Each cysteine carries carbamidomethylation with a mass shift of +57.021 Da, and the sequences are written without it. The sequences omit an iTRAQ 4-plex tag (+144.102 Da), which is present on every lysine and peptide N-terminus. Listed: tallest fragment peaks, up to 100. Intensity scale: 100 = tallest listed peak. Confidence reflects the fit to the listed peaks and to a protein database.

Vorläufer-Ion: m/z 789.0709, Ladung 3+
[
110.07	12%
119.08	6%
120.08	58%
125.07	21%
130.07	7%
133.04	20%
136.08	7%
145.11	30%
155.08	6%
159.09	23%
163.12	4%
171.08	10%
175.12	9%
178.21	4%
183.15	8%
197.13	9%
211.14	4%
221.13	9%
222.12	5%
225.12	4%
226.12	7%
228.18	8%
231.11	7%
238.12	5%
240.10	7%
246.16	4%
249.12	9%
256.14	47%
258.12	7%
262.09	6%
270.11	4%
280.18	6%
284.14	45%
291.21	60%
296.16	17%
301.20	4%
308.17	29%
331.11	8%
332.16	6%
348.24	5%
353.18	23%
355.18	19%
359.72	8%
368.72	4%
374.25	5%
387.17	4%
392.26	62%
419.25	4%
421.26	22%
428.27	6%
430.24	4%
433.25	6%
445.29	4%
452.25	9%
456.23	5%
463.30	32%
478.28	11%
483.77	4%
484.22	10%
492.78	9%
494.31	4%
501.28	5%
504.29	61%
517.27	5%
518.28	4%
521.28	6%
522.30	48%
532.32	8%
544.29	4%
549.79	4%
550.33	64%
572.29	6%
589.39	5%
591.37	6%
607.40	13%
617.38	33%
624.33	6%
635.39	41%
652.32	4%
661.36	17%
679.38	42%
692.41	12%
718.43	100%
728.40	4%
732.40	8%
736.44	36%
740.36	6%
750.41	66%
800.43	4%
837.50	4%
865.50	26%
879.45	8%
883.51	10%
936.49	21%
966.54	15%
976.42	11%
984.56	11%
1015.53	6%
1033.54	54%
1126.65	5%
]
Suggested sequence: YLTLTFTCSTPWAESATK
Estimated confidence: firm, 99%
Formula: C102[13C]6H165N23[15N]2O32S
Theoretical neutral mass: 2364.1915 Da
Precursor error: -0.3 ppm
Intensity explained: 76%
Cleavages seen: 15 of 17
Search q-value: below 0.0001
Stretches of unproven order: C8-T10
Fragment ions: [(291.21, "y1"), (392.26, "y2"), (463.30, "y3"), (550.33, "y4"), (679.38, "y5"), (750.41, "y6"), (936.49, "y7"), (1033.54, "y8"), (517.27, "y8²⁺"), (308.17, "b1"), (421.26, "b2"), (522.30, "b3"), (635.39, "b4"), (736.44, "b5"), (883.51, "b6"), (984.56, "b7"), (374.25, "y2-H2O"), (445.29, "y3-H2O"), (532.32, "y4-H2O"), (661.36, "y5-H2O"), (732.40, "y6-H2O"), (1015.53, "y8-H2O"), (504.29, "b3-H2O"), (617.38, "b4-H2O"), (718.43, "b5-H2O"), (865.50, "b6-H2O"), (966.54, "b7-H2O"), (280.18, "a1"), (494.31, "a3"), (607.40, "a4"), (221.13, "int TF-CO"), (231.11, "int TF-H2O"), (249.12, "int TF"), (256.14, "int PW-CO"), (258.12, "int WA"), (262.09, "int TC"), (284.14, "int PW"), (355.18, "int PWA"), (387.17, "int WAE"), (456.23, "int TPWA"), (484.22, "int PWAE"), (120.08, "imm. F"), (133.04, "imm. C(cam)"), (136.08, "imm. Y"), (159.09, "imm. W"), (145.11, "whole tag")]

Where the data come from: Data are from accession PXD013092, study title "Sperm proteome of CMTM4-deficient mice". Sampled organism(s): Mus musculus. Sample details: material: sperm; itraq mix: Cmtm4 knockout and wild type. Enzyme used for proteolysis: trypsin. Mass spectrometer: Q Exactive.